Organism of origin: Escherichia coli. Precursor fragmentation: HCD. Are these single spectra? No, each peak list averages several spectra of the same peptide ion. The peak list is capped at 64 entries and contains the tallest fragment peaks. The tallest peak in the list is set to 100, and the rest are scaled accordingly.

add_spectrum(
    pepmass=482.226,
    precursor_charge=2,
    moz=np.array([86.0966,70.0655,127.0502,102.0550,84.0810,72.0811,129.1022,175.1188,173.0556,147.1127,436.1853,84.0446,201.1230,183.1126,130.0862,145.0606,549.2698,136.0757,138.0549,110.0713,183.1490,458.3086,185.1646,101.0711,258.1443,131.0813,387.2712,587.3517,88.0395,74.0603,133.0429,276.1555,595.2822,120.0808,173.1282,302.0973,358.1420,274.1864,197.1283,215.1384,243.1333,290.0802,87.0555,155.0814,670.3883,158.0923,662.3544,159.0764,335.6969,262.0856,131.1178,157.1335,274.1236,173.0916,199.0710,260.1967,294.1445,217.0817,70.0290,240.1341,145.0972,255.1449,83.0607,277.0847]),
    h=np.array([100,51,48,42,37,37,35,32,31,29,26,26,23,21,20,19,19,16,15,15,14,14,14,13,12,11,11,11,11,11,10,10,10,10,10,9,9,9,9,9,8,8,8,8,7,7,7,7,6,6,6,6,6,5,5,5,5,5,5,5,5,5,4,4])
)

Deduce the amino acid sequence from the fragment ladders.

Precursor m/z 482.226, charge 2+, neutral mass 962.437 Da.

Series: y; read from: C-terminus; start: water plus a proton (19.018):
y1 147.1127: +128.0949 = K
y2 276.1555: +129.0428 = E
y? 436.1853: +160.0298 = a mass that would fit C + G
y? 549.2698: +113.0845 = L/I
y? 662.3544: +113.0846 = L/I
Remaining mass between the last y ion and MH+: 301.09 = a mass that would fit D + W

Take a proton (1.007) as the start and read the b series from the N-terminus:
b2 173.0556: +172.0483 = a mass that would fit D + G
b3 302.0973: +129.0417 = E

Result: (172.0483 Da)ELL(160.0298 Da)EK, incomplete where a mass is shown. I and L are not distinguished.

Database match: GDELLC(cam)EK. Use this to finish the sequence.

172.0483 Da is GD, whose residues add up to 172.048.
160.0298 Da is C(cam), whose residues add up to 160.031.
Whole peptide: calculated 962.438 Da, measured 962.437.

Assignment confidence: 0.99
Explained peaks:
immonium E-H2O: 84.0446
immonium K-NH3: 84.0810
immonium L/I: 86.0966
immonium D: 88.0395
immonium E: 102.0550
y1-H2O: 129.1022
y1-NH3: 130.0862
immonium C(cam): 133.0429
a2: 145.0606
y1: 147.1127
b2: 173.0556
y2-H2O: 258.1443
y2: 276.1555
b3: 302.0973
y3: 436.1853
y4: 549.2698
y5: 662.3544